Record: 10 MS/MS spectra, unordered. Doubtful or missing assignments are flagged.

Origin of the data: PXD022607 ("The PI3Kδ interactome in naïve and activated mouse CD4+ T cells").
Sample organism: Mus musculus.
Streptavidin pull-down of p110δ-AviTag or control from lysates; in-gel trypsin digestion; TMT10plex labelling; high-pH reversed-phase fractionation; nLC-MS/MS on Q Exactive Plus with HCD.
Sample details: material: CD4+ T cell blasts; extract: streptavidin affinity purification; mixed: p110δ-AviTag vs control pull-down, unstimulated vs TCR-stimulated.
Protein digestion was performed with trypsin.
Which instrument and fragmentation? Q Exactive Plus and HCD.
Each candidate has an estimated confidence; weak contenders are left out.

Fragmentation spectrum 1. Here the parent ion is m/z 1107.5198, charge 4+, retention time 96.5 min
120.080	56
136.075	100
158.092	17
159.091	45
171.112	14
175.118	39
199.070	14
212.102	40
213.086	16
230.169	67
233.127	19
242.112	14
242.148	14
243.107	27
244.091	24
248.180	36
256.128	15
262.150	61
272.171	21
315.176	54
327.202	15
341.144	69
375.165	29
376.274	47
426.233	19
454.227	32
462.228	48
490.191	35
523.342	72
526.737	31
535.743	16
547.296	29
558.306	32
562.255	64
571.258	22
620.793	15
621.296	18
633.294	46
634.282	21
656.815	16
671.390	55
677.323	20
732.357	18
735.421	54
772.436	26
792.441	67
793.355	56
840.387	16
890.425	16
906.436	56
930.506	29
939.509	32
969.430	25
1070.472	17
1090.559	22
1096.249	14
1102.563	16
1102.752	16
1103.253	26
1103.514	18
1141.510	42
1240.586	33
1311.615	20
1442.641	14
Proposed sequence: [+229.1629]-C[+57.0215]WTYETAVALDC[+57.0215]EIPNELPYNDYFEYFGPDFK[+229.1629] with an M+2 precursor, probability 85%; or anything else, probability 15%
Monoisotopic mass: 4424.0376 Da
Labelled peaks: 376.27 -> y1; 523.34 -> y2; 735.42 -> y4; 792.44 -> y5; 939.51 -> y6; 1102.56 -> y7; 677.32 -> b3; 840.39 -> b4; 969.43 -> b5; 1070.47 -> b6; 1141.51 -> b7; 1240.59 -> b8; 1311.62 -> b9; 1102.75 -> parent-17(4+); 242.15 -> int(AVA); 341.14 -> int(PNE); 375.17 -> int(PYN); 454.23 -> int(EIPN); 490.19 -> int(PYND); 120.08 -> imm(F); 136.08 -> imm(Y); 159.09 -> imm(W); 230.17 -> cleaved tag

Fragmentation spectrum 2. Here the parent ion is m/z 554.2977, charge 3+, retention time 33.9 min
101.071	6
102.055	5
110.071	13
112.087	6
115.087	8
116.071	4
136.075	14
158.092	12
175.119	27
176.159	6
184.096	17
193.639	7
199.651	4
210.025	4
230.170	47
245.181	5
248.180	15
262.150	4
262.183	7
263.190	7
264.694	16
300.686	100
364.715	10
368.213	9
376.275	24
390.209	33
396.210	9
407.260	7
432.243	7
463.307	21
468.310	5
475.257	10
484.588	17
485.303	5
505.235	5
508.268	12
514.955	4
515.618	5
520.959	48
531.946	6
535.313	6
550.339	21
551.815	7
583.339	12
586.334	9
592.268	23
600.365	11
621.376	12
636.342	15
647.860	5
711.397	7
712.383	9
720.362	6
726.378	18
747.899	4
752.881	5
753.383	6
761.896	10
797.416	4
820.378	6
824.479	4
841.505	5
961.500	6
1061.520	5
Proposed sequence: [+229.1629]-RVDQLK[+100.0160]SDQSR, probability 90%
Monoisotopic mass: 1659.8743 Da
Labelled peaks: 175.12 -> y1; 262.15 -> y2; 390.21 -> y3; 505.24 -> y4; 592.27 -> y5; 820.38 -> y6; 1061.52 -> y8; 193.64 -> b1(2+); 600.37 -> b3; 300.69 -> b3(2+); 364.72 -> b4(2+); 841.51 -> b5; 535.31 -> b6(2+); 636.34 -> b8(2+); 158.09 -> y1-17; 468.31 -> b2-17; 583.34 -> b3-17; 711.40 -> b4-17; 824.48 -> b5-17; 101.07 -> imm(Q); 112.09 -> imm(R-17); 230.17 -> cleaved tag

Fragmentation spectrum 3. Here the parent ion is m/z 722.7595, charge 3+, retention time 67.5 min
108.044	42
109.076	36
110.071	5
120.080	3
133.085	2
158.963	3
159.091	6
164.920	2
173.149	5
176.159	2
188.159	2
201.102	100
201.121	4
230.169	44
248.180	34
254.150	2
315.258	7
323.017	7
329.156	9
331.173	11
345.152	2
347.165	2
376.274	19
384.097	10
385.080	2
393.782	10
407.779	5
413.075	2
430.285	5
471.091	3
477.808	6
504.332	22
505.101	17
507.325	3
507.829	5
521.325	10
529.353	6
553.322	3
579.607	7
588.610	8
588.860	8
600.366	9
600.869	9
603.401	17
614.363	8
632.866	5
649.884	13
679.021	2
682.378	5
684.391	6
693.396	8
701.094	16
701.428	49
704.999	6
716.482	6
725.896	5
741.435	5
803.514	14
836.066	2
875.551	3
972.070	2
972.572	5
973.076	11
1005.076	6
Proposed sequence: [+229.1629]-IK[+229.1629]NM[+15.9949]GSWASLVQK[+229.1629] with an M+1 precursor, probability 90%
Monoisotopic mass: 2164.2647 Da
Labelled peaks: 376.27 -> y1; 504.33 -> y2; 603.40 -> y3; 716.48 -> y4; 803.51 -> y5; 407.78 -> b3(2+); 553.32 -> b6(2+); 315.26 -> a1; 701.09 -> parent-64(3+); 159.09 -> imm(W); 230.17 -> cleaved tag; 701.43 -> parent-64(3+) iso1

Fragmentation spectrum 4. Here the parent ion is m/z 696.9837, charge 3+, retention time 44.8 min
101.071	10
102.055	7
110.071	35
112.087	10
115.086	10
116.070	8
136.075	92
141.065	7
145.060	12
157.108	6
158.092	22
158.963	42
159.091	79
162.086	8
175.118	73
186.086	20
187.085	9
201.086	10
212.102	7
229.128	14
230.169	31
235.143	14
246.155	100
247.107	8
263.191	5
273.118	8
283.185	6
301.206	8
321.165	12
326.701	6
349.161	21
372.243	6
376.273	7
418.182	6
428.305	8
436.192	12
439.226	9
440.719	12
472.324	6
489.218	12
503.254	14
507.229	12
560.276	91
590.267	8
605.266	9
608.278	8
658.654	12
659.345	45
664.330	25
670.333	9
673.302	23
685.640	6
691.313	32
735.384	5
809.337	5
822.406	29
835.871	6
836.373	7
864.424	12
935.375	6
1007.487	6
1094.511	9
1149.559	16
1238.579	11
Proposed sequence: unidentified

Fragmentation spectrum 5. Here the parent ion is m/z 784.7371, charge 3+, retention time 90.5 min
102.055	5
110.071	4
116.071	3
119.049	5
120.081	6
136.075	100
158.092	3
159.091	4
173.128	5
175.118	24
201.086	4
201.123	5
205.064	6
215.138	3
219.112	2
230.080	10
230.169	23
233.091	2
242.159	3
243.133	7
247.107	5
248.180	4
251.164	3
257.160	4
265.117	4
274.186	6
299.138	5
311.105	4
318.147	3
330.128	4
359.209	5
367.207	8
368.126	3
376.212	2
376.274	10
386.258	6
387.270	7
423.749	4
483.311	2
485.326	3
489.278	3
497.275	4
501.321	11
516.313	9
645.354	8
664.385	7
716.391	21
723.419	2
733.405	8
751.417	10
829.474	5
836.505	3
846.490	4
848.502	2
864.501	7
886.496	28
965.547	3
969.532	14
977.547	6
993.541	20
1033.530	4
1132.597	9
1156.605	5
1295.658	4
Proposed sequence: [+229.1629]-TK[+42.0106]YSLEYYM[+15.9949]GLAEELVR, probability 90%
Monoisotopic mass: 2351.1922 Da
Labelled peaks: 175.12 -> y1; 274.19 -> y2; 387.27 -> y3; 516.31 -> y4; 645.35 -> y5; 716.39 -> y6; 829.47 -> y7; 886.50 -> y8; 1033.53 -> y9; 501.32 -> b2; 251.16 -> b2(2+); 664.39 -> b3; 751.42 -> b4; 376.21 -> b4(2+); 864.50 -> b5; 993.54 -> b6; 497.28 -> b6(2+); 1156.61 -> b7; 158.09 -> y1-17; 257.16 -> y2-17; 969.53 -> y9-64; 1132.60 -> y10-64; 1295.66 -> y11-64; 483.31 -> b2-18; 242.16 -> b2-18(2+); 733.41 -> b4-18; 367.21 -> b4-18(2+); 846.49 -> b5-18; 423.75 -> b5-18(2+); 723.42 -> a4; 836.51 -> a5; 965.55 -> a6; 173.13 -> int(SL-28); 201.09 -> int(AE); 201.12 -> int(SL); 205.06 -> int(M[+15.9949]G); 215.14 -> int(LE-28); 243.13 -> int(LE); 311.11 -> int(YM[+15.9949]); 318.15 -> int(M[+15.9949]GL); 330.13 -> int(AEE); 368.13 -> int(YM[+15.9949]G); 102.06 -> imm(E); 136.08 -> imm(Y); 230.17 -> cleaved tag

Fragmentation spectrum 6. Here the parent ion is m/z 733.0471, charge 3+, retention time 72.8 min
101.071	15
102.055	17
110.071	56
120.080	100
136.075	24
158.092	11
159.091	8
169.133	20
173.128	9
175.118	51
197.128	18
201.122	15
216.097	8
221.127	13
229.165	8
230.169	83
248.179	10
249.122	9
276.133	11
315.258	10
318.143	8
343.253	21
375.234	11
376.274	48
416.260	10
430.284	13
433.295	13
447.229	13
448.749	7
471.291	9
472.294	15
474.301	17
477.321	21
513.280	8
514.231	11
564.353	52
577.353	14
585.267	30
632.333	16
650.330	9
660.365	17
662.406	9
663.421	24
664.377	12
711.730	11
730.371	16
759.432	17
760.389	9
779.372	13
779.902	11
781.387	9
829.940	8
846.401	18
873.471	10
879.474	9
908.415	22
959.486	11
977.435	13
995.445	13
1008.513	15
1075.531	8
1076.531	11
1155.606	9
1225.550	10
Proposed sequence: [+229.1629]-LSFSSQELSDLQSEIQR with an M+1 precursor, probability 99%
Monoisotopic mass: 2195.1273 Da
Labelled peaks: 175.12 -> y1; 416.26 -> y3; 632.33 -> y5; 760.39 -> y6; 873.47 -> y7; 1075.53 -> y9; 343.25 -> b1; 430.28 -> b2; 577.35 -> b3; 664.38 -> b4; 879.47 -> b6; 1008.51 -> b7; 158.09 -> y1-17; 650.33 -> y11-18(2+); 315.26 -> a1; 101.07 -> imm(Q); 102.06 -> imm(E); 120.08 -> imm(F); 230.17 -> cleaved tag; 1076.53 -> y9 iso1

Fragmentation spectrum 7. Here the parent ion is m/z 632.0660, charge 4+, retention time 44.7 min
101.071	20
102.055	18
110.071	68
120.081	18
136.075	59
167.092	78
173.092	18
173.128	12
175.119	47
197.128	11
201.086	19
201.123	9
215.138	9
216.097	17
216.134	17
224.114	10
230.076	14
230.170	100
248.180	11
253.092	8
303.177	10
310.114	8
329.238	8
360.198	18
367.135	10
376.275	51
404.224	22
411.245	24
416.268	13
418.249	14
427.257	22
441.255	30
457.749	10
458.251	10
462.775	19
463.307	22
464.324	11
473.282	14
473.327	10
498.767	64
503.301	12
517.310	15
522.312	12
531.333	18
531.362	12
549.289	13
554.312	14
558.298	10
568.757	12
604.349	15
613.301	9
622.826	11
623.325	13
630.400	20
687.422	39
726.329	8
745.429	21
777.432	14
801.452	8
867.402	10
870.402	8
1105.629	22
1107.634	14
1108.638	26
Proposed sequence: [+229.1629]-VSSELSQITVDHEEQSDHVR with an M+1 precursor, probability 99%
Monoisotopic mass: 2523.2404 Da
Labelled peaks: 175.12 -> y1; 411.25 -> y3; 613.30 -> y5; 870.40 -> y7; 568.76 -> y9(2+); 726.33 -> y12(2+); 329.24 -> b1; 416.27 -> b2; 503.30 -> b3; 745.43 -> b5; 101.07 -> imm(Q); 102.06 -> imm(E); 110.07 -> imm(H); 230.17 -> cleaved tag

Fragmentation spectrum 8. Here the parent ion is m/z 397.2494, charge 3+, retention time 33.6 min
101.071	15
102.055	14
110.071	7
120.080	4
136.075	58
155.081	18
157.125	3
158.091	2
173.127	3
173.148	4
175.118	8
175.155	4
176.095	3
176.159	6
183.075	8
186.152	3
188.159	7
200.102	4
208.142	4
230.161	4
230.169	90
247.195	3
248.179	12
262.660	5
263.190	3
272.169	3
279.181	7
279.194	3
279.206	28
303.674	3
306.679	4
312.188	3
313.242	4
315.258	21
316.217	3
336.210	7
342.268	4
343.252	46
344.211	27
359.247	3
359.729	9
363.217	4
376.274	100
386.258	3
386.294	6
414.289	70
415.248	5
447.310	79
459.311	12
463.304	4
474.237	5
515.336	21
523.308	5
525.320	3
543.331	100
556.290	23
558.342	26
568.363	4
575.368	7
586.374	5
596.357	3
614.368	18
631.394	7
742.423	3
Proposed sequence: [+229.1629]-IAEAQAK[+229.1629] with an M+1 precursor, probability 99%
Monoisotopic mass: 1187.7280 Da
Labelled peaks: 376.27 -> y1; 447.31 -> y2; 575.37 -> y3; 343.25 -> b1; 414.29 -> b2; 543.33 -> b3; 614.37 -> b4; 742.42 -> b5; 359.25 -> y1-17; 558.34 -> y3-17; 525.32 -> b3-18; 596.36 -> b4-18; 315.26 -> a1; 386.29 -> a2; 515.34 -> a3; 586.37 -> a4; 200.10 -> int(AQ); 101.07 -> imm(Q); 102.06 -> imm(E); 230.17 -> cleaved tag

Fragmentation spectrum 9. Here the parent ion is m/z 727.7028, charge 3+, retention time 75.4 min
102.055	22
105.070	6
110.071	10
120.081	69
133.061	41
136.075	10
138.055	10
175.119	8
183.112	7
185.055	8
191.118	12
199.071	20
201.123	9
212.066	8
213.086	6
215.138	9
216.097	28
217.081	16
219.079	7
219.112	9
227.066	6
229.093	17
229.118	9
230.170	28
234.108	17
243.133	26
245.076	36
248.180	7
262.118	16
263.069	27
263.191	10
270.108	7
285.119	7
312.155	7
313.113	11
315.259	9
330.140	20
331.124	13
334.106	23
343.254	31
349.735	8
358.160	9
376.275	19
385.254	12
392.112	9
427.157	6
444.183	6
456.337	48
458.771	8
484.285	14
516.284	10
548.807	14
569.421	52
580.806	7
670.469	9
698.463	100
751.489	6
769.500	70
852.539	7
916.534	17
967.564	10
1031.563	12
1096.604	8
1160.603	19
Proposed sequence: [+229.1629]-LLLEAM[+15.9949]DELEVAFNNTN, probability 99%
Monoisotopic mass: 2180.0874 Da
Specificity: one end was not made by the enzyme
Labelled peaks: 133.06 -> y1; 234.11 -> y2; 343.25 -> b1; 456.34 -> b2; 569.42 -> b3; 698.46 -> b4; 769.50 -> b5; 916.53 -> b6; 1031.56 -> b7; 1160.60 -> b8; 216.10 -> y2-18; 217.08 -> y2-17; 330.14 -> y3-18; 331.12 -> y3-17; 444.18 -> y4-18; 751.49 -> b5-18; 852.54 -> b6-64; 967.56 -> b7-64; 1096.60 -> b8-64; 315.26 -> a1; 670.47 -> a4; 191.12 -> int(AF-28); 201.12 -> int(EV-28); 215.14 -> int(LE-28); 219.08 -> int(AM[+15.9949]); 219.11 -> int(AF); 227.07 -> int(DE-18); 229.09 -> int(NN); 229.12 -> int(EV); 243.13 -> int(LE); 245.08 -> int(DE); 262.12 -> int(FN); 263.07 -> int(M[+15.9949]D); 334.11 -> int(AM[+15.9949]D); 358.16 -> int(DEL); 392.11 -> int(M[+15.9949]DE); 102.06 -> imm(E); 120.08 -> imm(F); 230.17 -> cleaved tag

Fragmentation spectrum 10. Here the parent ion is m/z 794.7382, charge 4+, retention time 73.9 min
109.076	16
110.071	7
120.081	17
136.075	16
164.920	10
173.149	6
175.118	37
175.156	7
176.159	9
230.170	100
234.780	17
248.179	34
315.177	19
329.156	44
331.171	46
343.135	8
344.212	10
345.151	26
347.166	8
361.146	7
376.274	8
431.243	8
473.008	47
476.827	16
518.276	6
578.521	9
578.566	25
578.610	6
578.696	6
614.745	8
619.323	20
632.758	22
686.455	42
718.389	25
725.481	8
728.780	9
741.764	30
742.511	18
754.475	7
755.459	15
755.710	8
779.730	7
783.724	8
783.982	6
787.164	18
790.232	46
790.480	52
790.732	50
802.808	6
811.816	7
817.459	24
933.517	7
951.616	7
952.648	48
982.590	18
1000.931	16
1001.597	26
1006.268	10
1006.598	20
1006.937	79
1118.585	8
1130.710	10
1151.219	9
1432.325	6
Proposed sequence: [+229.1629]-NSSTVVVSDK[+229.1629]YNLK[+229.1629]PIPLK[+229.1629]R with an M+1 precursor, probability 98%
Monoisotopic mass: 3173.9311 Da
Labelled peaks: 175.12 -> y1; 742.51 -> y4; 952.65 -> y6; 476.83 -> y6(2+); 686.46 -> y11(3+); 344.21 -> b1; 431.24 -> b2; 518.28 -> b3; 619.32 -> b4; 718.39 -> b5; 817.46 -> b6; 1118.59 -> b9; 933.52 -> b13(2+); 741.76 -> b14(3+); 811.82 -> b16(3+); 725.48 -> y4-17; 790.23 -> parent-17(4+); 136.08 -> imm(Y); 230.17 -> cleaved tag; 790.48 -> parent-17(4+) iso1; 790.73 -> parent-17(4+) iso2